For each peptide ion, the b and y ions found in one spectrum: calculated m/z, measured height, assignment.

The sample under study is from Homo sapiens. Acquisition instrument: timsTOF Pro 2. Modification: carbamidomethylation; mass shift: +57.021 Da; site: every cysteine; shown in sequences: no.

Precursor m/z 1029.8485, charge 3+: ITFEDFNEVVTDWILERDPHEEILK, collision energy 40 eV
* 215.139: 814 [b2]
* 491.250: 999 [b4]
* 568.807: 820 [y9^2+]
* 606.277: 285 [b5]
* 631.366: 414 [y5]
* 753.345: 621 [b6]
* 839.452: 856 [y13^2+]
* 865.478: 328 [y7]
* 947.489: 828 [y15^2+]
* 996.431: 507 [b8]
* 997.023: 557 [y16^2+]
* 1111.079: 835 [y18^2+]
* 1112.034: 642 [b18^2+]
* 1168.100: 492 [y19^2+]
* 1194.568: 442 [b10]
* 1241.634: 663 [y20^2+]
* 1299.148: 485 [y21^2+]
* 1363.669: 278 [y22^2+]
* 1410.642: 414 [b12]
* 1437.203: 328 [y23^2+]

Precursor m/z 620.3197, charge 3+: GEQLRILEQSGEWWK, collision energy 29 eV
* 333.192: 520 [y2]
* 405.745: 683 [b7^2+]
* 460.717: 878 [y7^2+]
* 470.267: 641 [b8^2+]
* 519.271: 195 [y3]
* 577.812: 694 [b10^2+]
* 584.315: 547 [b5]
* 648.314: 852 [y4]
* 697.399: 400 [b6]
* 705.336: 479 [y5]
* 763.884: 579 [b13^2+]
* 772.915: 421 [y12^2+]
* 792.367: 999 [y6]
* 810.483: 200 [b7]
* 836.944: 857 [y13^2+]
* 920.426: 442 [y7]
* 939.526: 373 [b8]
* 1049.469: 221 [y8]
* 1162.553: 168 [y9]

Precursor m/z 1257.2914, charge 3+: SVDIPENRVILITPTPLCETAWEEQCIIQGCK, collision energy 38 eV
* 605.308: 890 [y5]
* 1123.611: 663 [b10]
* 1160.615: 763 [b21^2+]
* 1264.566: 336 [y10]
* 1349.779: 999 [b12]
* 1450.826: 545 [b13]